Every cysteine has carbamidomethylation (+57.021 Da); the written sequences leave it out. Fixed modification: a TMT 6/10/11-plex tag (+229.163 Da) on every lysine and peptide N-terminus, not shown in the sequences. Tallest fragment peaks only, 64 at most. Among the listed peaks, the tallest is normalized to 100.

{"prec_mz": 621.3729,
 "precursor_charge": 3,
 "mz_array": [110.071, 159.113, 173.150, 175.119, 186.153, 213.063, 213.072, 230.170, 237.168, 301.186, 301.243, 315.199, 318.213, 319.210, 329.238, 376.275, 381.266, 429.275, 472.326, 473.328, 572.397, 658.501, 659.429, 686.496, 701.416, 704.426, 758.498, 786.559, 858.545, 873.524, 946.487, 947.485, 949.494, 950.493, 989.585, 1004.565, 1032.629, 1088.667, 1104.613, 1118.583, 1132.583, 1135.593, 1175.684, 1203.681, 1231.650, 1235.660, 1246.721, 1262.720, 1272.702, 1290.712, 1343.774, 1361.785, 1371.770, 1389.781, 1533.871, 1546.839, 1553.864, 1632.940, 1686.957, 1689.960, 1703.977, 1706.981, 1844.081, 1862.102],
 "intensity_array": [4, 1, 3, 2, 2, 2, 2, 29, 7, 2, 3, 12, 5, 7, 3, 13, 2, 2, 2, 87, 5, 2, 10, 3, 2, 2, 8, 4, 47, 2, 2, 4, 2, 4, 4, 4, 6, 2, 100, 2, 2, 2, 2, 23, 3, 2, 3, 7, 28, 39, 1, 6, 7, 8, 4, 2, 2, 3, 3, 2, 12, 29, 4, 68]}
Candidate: VKGDMDVSVPK [0.99]
Elemental formula: C74[13C]12H147N16[15N]3O23S
Monoisotopic mass: 1861.0952 Da
Precursor mass error: +0.9 ppm
Share of listed intensity explained: 78%
Bond coverage: 9 of 10
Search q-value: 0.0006
Precursor neutral mass: 1861.097 Da
Matched peaks: 376.275 y1; 473.328 y2; 237.168 y2 2+; 572.397 y3; 659.429 y4; 758.498 y5; 873.524 y6; 1004.565 y7; 1533.871 y10; 329.238 b1; 686.496 b2; 858.545 b4; 989.585 b5; 1104.613 b6; 1203.681 b7; 1290.712 b8; 1389.781 b9; 1272.702 b8-H2O; 1371.770 b9-H2O; 301.243 a1; 658.501 a2; 1175.684 a7; 1262.720 a8; 1361.785 a9; 1862.102 prec; 230.170 tag ion

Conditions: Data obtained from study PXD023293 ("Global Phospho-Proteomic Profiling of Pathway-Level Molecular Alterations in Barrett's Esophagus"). Species sampled: Homo sapiens. Experimental condition: material: esophageal biopsy; multiplexed: Barrett's esophagus, paired adjacent normal and non-Barrett's control biopsies. The sample was digested using trypsin. The peptides were measured on Q Exactive HF-X. These are deconvoluted peaks, so an ion of higher charge, the precursor included, can appear at its 1+ m/z.